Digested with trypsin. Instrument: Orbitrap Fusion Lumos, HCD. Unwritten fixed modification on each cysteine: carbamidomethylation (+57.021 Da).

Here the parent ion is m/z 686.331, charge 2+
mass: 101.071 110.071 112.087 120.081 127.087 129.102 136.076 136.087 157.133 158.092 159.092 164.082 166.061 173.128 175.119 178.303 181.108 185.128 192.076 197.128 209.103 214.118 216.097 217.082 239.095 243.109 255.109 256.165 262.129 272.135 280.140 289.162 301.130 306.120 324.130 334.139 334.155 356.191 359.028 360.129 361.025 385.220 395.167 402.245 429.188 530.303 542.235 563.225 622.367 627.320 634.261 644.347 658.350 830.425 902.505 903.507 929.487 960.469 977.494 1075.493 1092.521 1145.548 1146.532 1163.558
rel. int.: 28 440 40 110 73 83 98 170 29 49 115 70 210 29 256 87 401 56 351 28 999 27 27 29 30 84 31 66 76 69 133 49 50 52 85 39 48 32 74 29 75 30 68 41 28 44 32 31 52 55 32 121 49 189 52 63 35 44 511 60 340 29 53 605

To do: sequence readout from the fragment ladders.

Given a precursor m/z of 686.331 and a charge of 2+, the neutral mass equals 1370.647 Da.

The y series is read from the C-terminus and starts from water plus a proton (19.018):
y1 175.119: +156.101 = R
y2 289.162: +114.043 = N
y3 402.245: +113.083 = L/I
y4 530.303: +128.058 = Q
y5 644.347: +114.044 = N
y6 830.425: +186.078 = W
y7 977.494: +147.069 = F
y8 1092.521: +115.027 = D
y9 1163.558: +71.037 = A
Whole peptide (MH+) minus the last y ion: 208.10 = a gap that fits A + H (order open)

b ladder (N-terminus first), start = proton (1.007):
b2 209.103: +208.096 = a gap that fits A + H (order open)
b3 280.140: +71.037 = A
b4 395.167: +115.027 = D
b5 542.235: +147.068 = F

That gives <gap 208.096>ADFWNQLNR; these steps do not settle the rest. Leu and Ile weigh the same, so both are written L.

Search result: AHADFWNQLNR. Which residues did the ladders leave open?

208.096 Da is AH, whose residues add up to 208.096.
Whole peptide: calculated 1370.648 Da, measured 1370.647.

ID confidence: very strong, 99%
Ions assigned: imm Q = 101.071, imm H = 110.071, imm R-NH3 = 112.087, imm F = 120.081, y1-NH3+ = 158.092, imm W = 159.092, y1+ = 175.119, a2+ = 181.108, b2+ = 209.103, internal NQ = 243.109, b3-H2O+ = 262.129, y2-NH3+ = 272.135, b3+ = 280.140, y2+ = 289.162, internal WN = 301.130, internal HAD = 324.130, internal ADF = 334.139, internal FW = 334.155, internal NQL = 356.191, y3-NH3+ = 385.220, b4+ = 395.167, y3+ = 402.245, internal WNQ = 429.188, y4+ = 530.303, b5+ = 542.235, internal DFWN = 563.225, y5-NH3+ = 627.320, y5+ = 644.347, y6+ = 830.425, y7-NH3+ = 960.469, y7+ = 977.494, y8-NH3+ = 1075.493, y8+ = 1092.521, y9-H2O+ = 1145.548, y9-NH3+ = 1146.532, y9+ = 1163.558